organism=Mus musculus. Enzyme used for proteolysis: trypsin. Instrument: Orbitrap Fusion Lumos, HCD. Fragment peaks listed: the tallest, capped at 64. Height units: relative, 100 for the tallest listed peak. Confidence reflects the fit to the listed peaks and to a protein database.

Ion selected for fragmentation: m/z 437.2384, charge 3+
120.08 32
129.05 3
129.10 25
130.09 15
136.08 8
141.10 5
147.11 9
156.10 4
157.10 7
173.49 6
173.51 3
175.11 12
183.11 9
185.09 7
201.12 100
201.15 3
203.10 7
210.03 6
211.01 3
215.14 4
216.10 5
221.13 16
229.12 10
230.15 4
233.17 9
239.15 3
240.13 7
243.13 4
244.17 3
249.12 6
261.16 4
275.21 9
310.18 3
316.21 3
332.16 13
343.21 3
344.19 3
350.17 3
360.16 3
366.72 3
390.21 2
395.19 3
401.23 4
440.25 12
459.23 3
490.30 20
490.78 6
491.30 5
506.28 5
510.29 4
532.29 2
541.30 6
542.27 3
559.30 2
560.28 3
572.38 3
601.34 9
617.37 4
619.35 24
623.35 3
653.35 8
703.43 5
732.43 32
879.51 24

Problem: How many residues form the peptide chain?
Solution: 11 residues in total.

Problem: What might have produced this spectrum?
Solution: DLTTFLESQKK, very strong, 99%

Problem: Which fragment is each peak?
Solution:
mz,ion
201.12,a2+
120.08,imm. F
732.43,y6+
129.10,y1-H2O+
619.35,y5+
879.51,y7+
490.30,y4+
221.13,int(TF-CO)
130.09,y1-NH3+
332.16,int(TTF-H2O)
440.25,y7++
175.11,int(TT-CO)
229.12,b2+
147.11,y1+
275.21,y2+
601.34,y5-H2O+
233.17,int(FL-CO)
185.09,int(TT-H2O)
203.10,int(TT)
249.12,int(TF)
541.30,y9++
490.78,y8++
216.10,int(SQ)
243.13,int(LE)
261.16,int(FL)
215.14,int(LT)
344.19,int(SQK)
366.72,y6++
310.18,y5++
350.17,int(TTF)
560.28,b5-H2O+
390.21,int(FLE)
532.29,y9-H2O++

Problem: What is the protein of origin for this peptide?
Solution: Serine/threonine-protein kinase TAO3 (Taok3, Q8BYC6), residues 544 to 554.

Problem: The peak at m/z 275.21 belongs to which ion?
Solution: Peak m/z 275.21 -> y2+: the last 2 residues (KK), charge 1+.

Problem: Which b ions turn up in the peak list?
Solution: b2.